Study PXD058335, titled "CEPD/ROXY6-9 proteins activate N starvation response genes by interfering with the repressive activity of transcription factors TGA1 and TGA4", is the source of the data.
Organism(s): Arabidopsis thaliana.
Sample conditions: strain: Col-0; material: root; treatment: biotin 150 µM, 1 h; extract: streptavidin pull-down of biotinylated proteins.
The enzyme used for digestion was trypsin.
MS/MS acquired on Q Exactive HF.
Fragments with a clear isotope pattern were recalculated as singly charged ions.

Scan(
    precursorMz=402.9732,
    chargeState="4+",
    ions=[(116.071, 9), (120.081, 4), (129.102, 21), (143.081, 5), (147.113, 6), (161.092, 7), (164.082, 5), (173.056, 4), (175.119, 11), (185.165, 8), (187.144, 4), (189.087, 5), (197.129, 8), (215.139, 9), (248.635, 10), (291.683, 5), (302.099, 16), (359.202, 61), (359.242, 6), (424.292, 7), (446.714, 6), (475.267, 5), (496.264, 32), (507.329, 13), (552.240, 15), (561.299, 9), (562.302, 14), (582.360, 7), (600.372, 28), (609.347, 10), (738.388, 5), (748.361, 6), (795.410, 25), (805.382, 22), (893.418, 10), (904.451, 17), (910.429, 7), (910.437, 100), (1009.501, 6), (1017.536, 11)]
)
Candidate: KVLTTGVN[Deamidated]GELHPSR
How sure: 0.99
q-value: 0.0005
Neutral mass: 1607.864 Da
Marked peaks: 910.437 is y8, 359.202 is y3, 496.264 is y4, 600.372 is b6, 795.410 is y7, 302.099 is internal N[Deamidated]GE, 175.119 is y1, 893.418 is y8-NH3, 248.635 is y4^2+, 609.347 is y5, 215.139 is internal LT, 197.129 is internal LT-H2O, 582.360 is b6-H2O, 424.292 is b4-H2O, 446.714 is y8-H2O^2+, 1009.501 is y9, 291.683 is b6-H2O^2+, 738.388 is y6, 173.056 is internal N[Deamidated]G, 187.144 is internal LT-CO